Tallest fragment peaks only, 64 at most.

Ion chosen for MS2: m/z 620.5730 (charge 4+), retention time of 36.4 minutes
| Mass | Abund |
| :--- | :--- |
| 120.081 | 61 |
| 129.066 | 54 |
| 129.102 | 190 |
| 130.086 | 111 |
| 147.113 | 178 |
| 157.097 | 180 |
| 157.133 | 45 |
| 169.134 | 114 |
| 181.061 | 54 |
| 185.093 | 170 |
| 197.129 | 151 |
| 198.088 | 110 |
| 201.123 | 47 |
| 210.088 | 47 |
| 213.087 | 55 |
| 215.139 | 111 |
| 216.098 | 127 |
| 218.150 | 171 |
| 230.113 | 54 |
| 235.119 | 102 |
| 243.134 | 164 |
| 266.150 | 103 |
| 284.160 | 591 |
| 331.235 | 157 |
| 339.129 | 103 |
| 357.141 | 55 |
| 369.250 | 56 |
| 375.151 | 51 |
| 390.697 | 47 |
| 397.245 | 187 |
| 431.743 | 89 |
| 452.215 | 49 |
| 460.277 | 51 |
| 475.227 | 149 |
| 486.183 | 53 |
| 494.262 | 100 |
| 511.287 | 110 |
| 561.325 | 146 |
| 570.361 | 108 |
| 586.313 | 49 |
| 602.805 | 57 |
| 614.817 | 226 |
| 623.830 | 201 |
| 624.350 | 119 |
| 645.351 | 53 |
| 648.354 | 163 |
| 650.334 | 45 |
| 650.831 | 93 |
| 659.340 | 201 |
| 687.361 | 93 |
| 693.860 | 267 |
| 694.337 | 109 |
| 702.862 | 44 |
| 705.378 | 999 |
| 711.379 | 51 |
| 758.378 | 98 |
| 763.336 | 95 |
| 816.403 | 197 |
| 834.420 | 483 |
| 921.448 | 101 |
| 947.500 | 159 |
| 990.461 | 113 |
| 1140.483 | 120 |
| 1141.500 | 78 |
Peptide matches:
* SPVINLPHETTGASQLEGSTEIAK - 0.99
Modifications: none
Formula: C106H175N29O39
Monoisotopic mass: 2478.2602 Da
Mass error: +1.1 ppm
From protein: Aprataxin and PNK-like factor (APLF, Q8IW19)
Location: 131-154
Species: Homo sapiens
Peak assignments:
m/z 147.113: y1
m/z 218.150: y2
m/z 331.235: y3
m/z 460.277: y4
m/z 561.325: y5
m/z 648.354: y6
m/z 705.378: y7
m/z 834.420: y8
m/z 947.500: y9
m/z 185.093: b2
m/z 284.160: b3
m/z 397.245: b4
m/z 511.287: b5
m/z 494.262: b9 2+
m/z 623.830: b12 2+
m/z 659.340: b13 2+
m/z 702.862: b14 2+
m/z 129.102: y1-H2O
m/z 130.086: y1-NH3
m/z 201.123: y2-NH3
m/z 687.361: y7-H2O
m/z 816.403: y8-H2O
m/z 266.150: b3-H2O
m/z 586.313: b11-H2O 2+
m/z 614.817: b12-H2O 2+
m/z 650.334: b13-H2O 2+
m/z 650.831: b13-NH3 2+
m/z 693.860: b14-H2O 2+
m/z 758.378: b15-NH3 2+
m/z 157.097: a2
m/z 369.250: a4
m/z 129.066: internal GA
m/z 169.134: internal PV-CO
m/z 197.129: internal PV
m/z 198.088: internal SQ-H2O
m/z 215.139: internal LE-CO
m/z 216.098: internal SQ
m/z 230.113: internal TGA
m/z 235.119: internal PH
m/z 243.134: internal LE
m/z 375.151: internal EGST

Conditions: Sampled organism(s): Homo sapiens. Digestion of the proteins employed trypsin. Fragmentation | HCD.